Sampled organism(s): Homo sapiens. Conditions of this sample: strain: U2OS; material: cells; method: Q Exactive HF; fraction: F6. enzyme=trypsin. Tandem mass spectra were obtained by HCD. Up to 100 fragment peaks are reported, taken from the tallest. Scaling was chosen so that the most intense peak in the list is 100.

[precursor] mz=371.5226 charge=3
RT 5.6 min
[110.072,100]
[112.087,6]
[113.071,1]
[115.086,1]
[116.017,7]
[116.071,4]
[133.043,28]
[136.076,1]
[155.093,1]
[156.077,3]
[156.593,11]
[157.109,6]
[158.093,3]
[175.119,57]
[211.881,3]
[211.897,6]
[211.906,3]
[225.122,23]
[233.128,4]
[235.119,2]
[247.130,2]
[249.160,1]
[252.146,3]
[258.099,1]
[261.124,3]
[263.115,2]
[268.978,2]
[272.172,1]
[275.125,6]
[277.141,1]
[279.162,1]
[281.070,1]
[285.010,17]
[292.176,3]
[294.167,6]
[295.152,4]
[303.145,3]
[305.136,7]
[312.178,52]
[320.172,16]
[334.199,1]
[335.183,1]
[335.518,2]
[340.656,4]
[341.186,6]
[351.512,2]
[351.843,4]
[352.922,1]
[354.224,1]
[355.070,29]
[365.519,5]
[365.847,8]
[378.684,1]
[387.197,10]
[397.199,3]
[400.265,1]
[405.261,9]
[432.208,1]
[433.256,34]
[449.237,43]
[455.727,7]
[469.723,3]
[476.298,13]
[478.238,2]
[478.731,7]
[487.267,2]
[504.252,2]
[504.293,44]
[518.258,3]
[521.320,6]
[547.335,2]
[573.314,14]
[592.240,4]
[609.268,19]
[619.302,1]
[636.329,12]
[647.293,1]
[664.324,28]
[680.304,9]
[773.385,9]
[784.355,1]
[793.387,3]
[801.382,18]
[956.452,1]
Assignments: 110.07 -> Imm-H, 175.12 -> y1, 312.18 -> y2, 504.29 -> b4, 449.24 -> y3, 433.26 -> b3, 664.32 -> b5, 133.04 -> Imm-C(cam), 225.12 -> y3^2+, 609.27 -> y4, 801.38 -> b6, 320.17 -> b2, 476.30 -> a4, 636.33 -> a5, 156.59 -> y2^2+, 405.26 -> a3, 680.30 -> y5, 773.39 -> a6, 365.85 -> precursor-NH3^3+, 305.14 -> y4^2+, 478.73 -> y7^2+, 275.13 -> internal HH, 157.11 -> y1-H2O, 112.09 -> Imm-R-NH3, 294.17 -> y2-H2O, 365.52 -> precursor-H2O^3+, 340.66 -> y5^2+, 295.15 -> y2-NH3, 592.24 -> y4-NH3, 158.09 -> y1-NH3, 303.15 -> b2-NH3, 292.18 -> a2, 793.39 -> y6, 469.72 -> b7^2+, 397.20 -> y6^2+, 247.13 -> internal HH-CO, 487.27 -> b4-NH3, 956.45 -> y7, 784.36 -> b6-NH3, 432.21 -> y3-NH3, 136.08 -> Imm-Y, 647.29 -> b5-NH3
Proposed peptide: RYLAC(+57.02)HHR, probability 99%
Modified residues: carbamidomethylation on C5 | Formula: C47H73N19O11S | Precursor mass error: +0.2 ppm | Explained intensity: 79% | Cleavages seen: 7 of 7 | Organism: Homo sapiens | Precursor neutral mass: 1111.546 Da